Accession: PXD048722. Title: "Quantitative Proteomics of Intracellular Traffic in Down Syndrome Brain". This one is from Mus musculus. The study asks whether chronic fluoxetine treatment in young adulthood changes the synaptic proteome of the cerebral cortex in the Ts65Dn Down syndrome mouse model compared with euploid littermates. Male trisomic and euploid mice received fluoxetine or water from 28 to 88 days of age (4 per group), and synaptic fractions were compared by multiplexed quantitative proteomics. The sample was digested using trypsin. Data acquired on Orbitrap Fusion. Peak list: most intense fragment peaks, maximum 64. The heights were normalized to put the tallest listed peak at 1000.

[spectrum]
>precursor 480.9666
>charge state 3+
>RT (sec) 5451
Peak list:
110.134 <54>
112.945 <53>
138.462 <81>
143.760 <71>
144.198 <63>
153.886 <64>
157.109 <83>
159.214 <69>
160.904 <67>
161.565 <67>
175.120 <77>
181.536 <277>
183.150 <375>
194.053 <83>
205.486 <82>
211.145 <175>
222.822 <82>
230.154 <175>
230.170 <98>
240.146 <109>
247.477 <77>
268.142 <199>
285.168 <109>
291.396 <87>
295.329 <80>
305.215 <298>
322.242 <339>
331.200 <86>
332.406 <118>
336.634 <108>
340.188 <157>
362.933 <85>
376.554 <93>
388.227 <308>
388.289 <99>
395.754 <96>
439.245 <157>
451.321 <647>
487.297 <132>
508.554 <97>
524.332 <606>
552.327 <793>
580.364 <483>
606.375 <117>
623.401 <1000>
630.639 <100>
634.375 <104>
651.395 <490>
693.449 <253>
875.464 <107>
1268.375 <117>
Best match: RQPGLVPLEK[TMTpro]
Match confidence: 0.99
Alternatives: none close
Modifications: a TMTpro tag on K10
Molecular formula: C59[13C]7H114N16[15N]2O17
Precursor error: -0.4 ppm
Matched intensity: 55%
Backbone bonds with an ion: 7 of 9
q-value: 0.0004
Protein: Nuclear pore complex protein Nup98-Nup96 (Nup98, Q6PFD9)
Location: 1112-1121
Organism: Mus musculus
Observed mass: 1439.878 Da
Matched peaks: y1 at 451.321 | y2 at 580.364 | y3 at 693.449 | y4^2 at 395.754 | b2 at 285.168 | b4 at 439.245 | b5 at 552.327 | b6 at 651.395 | b2-NH3 at 268.142 | b6-NH3 at 634.375 | a5 at 524.332 | a6 at 623.401 | int(PLE) at 340.188 | cleaved tag at 305.215